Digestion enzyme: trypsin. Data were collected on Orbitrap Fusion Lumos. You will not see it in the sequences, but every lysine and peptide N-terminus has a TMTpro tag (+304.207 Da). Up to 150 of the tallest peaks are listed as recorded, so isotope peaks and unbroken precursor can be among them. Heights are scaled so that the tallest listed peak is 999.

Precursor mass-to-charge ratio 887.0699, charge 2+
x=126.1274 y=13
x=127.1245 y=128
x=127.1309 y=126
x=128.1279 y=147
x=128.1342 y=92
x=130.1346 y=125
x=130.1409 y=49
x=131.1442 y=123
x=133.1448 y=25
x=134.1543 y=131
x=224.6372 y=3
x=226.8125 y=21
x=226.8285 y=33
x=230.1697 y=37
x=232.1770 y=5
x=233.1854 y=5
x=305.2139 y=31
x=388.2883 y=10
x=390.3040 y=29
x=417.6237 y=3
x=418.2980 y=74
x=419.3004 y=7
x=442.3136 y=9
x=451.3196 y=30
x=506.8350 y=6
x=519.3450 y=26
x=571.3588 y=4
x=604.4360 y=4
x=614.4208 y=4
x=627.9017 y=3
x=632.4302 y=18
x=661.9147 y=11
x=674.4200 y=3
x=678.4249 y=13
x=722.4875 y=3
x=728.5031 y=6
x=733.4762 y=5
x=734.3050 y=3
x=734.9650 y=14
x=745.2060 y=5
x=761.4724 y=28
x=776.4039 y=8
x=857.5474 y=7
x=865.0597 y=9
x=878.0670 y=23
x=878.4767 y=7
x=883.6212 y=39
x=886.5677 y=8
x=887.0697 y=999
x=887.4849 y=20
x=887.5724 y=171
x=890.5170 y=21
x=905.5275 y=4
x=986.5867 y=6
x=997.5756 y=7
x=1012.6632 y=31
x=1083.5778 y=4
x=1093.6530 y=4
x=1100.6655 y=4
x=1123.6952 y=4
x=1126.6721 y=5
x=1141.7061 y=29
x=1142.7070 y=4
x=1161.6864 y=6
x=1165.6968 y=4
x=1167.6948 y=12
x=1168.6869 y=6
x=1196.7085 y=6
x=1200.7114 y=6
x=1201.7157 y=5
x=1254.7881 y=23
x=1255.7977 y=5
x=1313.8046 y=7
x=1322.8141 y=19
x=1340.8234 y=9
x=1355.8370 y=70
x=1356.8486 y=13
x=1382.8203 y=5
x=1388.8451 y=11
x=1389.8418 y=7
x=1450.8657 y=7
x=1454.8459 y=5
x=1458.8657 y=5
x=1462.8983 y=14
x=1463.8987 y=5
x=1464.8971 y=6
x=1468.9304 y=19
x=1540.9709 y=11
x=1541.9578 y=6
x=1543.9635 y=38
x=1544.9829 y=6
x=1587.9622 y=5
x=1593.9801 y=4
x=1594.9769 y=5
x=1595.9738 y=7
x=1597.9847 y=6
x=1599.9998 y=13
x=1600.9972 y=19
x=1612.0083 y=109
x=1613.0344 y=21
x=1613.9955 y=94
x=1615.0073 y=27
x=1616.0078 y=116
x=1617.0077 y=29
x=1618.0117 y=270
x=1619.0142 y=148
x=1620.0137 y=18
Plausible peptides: {"ITLEEKK": "99%"}
Modified residues: only the fixed ones | Calculated mass: 1772.1229 Da | Cleavages seen: 6 of 6 | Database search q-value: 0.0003 | Observed mass: 1772.125 Da | Stretches of unproven order: none
Peak labels:
m/z 126.13: reporter ion
m/z 127.12: reporter ion
m/z 127.13: reporter ion
m/z 128.13: reporter ion
m/z 128.13: reporter ion
m/z 130.13: reporter ion
m/z 130.14: reporter ion
m/z 131.14: reporter ion
m/z 133.14: reporter ion
m/z 134.15: reporter ion
m/z 305.21: intact tag
m/z 390.30: a1+
m/z 418.30: b1+
m/z 419.30: b1+ isotope
m/z 451.32: y1+
m/z 519.35: b2+
m/z 571.36: y4++
m/z 604.44: a3+
m/z 614.42: b3-H2O+
m/z 627.90: y5++
m/z 632.43: b3+
m/z 661.91: b6++
m/z 678.42: y6++
m/z 733.48: a4+
m/z 761.47: b4+
m/z 878.07: p-H2O++
m/z 883.62: y2+
m/z 887.07: p++
m/z 887.57: p++ isotope
m/z 890.52: b5+
m/z 1012.66: y3+
m/z 1123.70: y4-H2O+
m/z 1141.71: y4+
m/z 1142.71: y4+ isotope
m/z 1254.79: y5+
m/z 1255.80: y5+ isotope
m/z 1322.81: b6+
m/z 1355.84: y6+
m/z 1356.85: y6+ isotope